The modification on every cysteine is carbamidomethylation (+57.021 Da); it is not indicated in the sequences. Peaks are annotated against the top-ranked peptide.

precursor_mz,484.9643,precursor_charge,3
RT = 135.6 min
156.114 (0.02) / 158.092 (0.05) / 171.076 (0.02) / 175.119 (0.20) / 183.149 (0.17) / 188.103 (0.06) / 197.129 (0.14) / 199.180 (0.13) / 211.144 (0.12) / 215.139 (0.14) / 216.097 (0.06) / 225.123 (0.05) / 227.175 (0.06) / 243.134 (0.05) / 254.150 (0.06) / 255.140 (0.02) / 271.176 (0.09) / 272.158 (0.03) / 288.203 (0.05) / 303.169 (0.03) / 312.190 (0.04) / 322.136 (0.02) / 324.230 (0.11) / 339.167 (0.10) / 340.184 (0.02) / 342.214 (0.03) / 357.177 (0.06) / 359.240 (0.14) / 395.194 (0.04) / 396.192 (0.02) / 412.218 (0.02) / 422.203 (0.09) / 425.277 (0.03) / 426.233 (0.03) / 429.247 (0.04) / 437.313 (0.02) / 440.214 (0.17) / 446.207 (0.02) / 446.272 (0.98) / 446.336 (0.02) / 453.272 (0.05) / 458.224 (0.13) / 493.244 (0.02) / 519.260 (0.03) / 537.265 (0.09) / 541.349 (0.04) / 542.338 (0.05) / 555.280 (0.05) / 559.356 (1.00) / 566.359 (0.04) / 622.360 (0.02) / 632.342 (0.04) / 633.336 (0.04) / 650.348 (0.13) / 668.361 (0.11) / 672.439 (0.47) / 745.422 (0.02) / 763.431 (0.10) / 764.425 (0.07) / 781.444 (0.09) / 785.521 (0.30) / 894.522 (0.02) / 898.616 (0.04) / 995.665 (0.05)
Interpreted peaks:
y1 175.119
y2 288.203
y3 359.240
y4 446.272
y5 559.356
y6 672.439
y7 785.521
y8 898.616
y9 995.665
b2 243.134
b3 357.177
b4 458.224
b5 555.280
b6 668.361
b7 781.444
b8 894.522
y1-NH3 158.092
y2-NH3 271.176
y3-NH3 342.214
y4-NH3 429.247
y5-H2O 541.349
b2-H2O 225.123
b3-H2O 339.167
b4-H2O 440.214
b5-H2O 537.265
b6-H2O 650.348
b7-H2O 763.431
b7-NH3 764.425
a2 215.139
int. PI-CO 183.149
int. NT-CO 188.103
int. IL-CO 199.180
int. PI 211.144
int. NT 216.097
int. IL 227.175
int. TPI 312.190
int. PIL 324.230
int. TPIL 425.277
int. INTP 426.233
int. PILI 437.313
Top candidate: EINTPILILSALR
Reliability: 98%
Calculated mass: 1451.8712 Da; Error: -0.1 ppm; Share of listed intensity explained: 87%; Backbone bonds with an ion: 11 of 12; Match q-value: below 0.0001; Protein: DNA-binding response regulator (B9G79_02500, A0A1Z3N4W0); Taxon: Bdellovibrio bacteriovorus; Neutral mass: 1451.871 Da; Order not shown by the fragments: E1-I2

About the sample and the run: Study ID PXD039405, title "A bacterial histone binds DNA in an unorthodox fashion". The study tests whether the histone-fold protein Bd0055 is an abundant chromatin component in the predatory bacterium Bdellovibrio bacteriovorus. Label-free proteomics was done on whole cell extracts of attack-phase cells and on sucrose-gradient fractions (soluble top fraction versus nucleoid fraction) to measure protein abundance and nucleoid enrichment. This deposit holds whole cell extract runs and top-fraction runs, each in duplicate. Recorded for this sample: organism: Bdellovibrio bacteriovorus; material: cells; extract: whole cell extract; method: Q Exactive, HCD, 120 min gradient. Peptides were generated by digestion with trypsin. Precursor fragmentation: HCD.